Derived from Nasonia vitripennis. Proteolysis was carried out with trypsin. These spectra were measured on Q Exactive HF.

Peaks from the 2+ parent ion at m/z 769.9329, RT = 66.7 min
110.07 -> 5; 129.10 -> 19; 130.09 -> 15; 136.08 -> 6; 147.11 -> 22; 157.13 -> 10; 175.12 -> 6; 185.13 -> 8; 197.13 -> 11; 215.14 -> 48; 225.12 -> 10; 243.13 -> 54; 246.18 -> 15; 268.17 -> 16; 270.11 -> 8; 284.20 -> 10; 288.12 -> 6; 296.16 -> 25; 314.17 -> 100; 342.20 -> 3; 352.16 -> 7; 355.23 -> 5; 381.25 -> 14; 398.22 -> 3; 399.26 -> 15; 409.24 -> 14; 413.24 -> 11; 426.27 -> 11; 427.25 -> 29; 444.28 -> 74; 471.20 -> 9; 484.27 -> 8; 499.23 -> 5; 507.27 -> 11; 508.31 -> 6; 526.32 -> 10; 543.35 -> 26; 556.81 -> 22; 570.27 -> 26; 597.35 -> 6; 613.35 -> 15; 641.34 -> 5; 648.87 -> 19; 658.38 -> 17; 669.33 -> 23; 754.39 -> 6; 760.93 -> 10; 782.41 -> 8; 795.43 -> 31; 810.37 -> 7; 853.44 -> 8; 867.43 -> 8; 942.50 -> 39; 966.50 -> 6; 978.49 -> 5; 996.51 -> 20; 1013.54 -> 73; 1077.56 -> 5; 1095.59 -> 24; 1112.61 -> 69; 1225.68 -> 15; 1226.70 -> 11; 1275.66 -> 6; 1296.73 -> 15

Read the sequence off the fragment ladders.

The neutral mass calculated from the precursor m/z 769.9329 and charge 2+ is 1537.851 Da.

From the C-terminus, the y series, with water plus one proton (19.018) as its origin:
y1 147.11: +128.09 = K
y2 246.18: +99.07 = V
y4 444.28: +198.10 = a gap that could be P + T
y5 543.35: +99.07 = V
y6 658.38: +115.03 = D
y7 795.43: +137.05 = H
y8 942.50: +147.07 = F
y9 1013.54: +71.04 = A
y10 1112.61: +99.07 = V
y11 1225.68: +113.07 = L/I
y12 1296.73: +71.05 = A
What remains between the final y ion and the whole peptide (MH+)? 242.13 = a gap that could be E + L/I, or K + N

Series: b; read from: N-terminus; start: a proton (1.007):
b2 243.13: +242.12 = a gap that could be E + L/I, or K + N
b3 314.17: +71.04 = A
b4 427.25: +113.08 = L/I
b5 526.32: +99.07 = V
b6 597.35: +71.03 = A
b(n) 996.51: +399.16 = an unassigned stretch
b(n) 1095.59: +99.08 = V

Partial sequence: (242.12 Da)ALVAFHDV(198.10 Da)VK. Read L as L or I.

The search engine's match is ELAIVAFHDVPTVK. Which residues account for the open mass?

EL weighs 242.127, for the gap of 242.12.
PT weighs 198.100, for the gap of 198.10.
The whole peptide comes to 1537.850 Da, against 1537.851 measured.

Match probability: 0.99
Peak identities:
y1 147.11
y2 246.18
y4 444.28
y5 543.35
y6 658.38
y7 795.43
y7^2 398.22
y8 942.50
y9 1013.54
y9^2 507.27
y10 1112.61
y10^2 556.81
y11 1225.68
y11^2 613.35
y12 1296.73
y12^2 648.87
b2 243.13
b3 314.17
b4 427.25
b5 526.32
b6 597.35
b9 996.51
b10 1095.59
y1-H2O 129.10
y1-NH3 130.09
y4-H2O 426.27
b2-H2O 225.12
b3-H2O 296.16
b4-H2O 409.24
b5-H2O 508.31
b9-H2O 978.49
b12-H2O 1275.66
a2 215.14
a4 399.26
precursor-H2O^2 760.93
int LA-CO 157.13
int LA 185.13
int VP 197.13
int AIV 284.20
int HDV 352.16
int AIVA 355.23
int AFHD 471.20
int FHDV 499.23
immonium H 110.07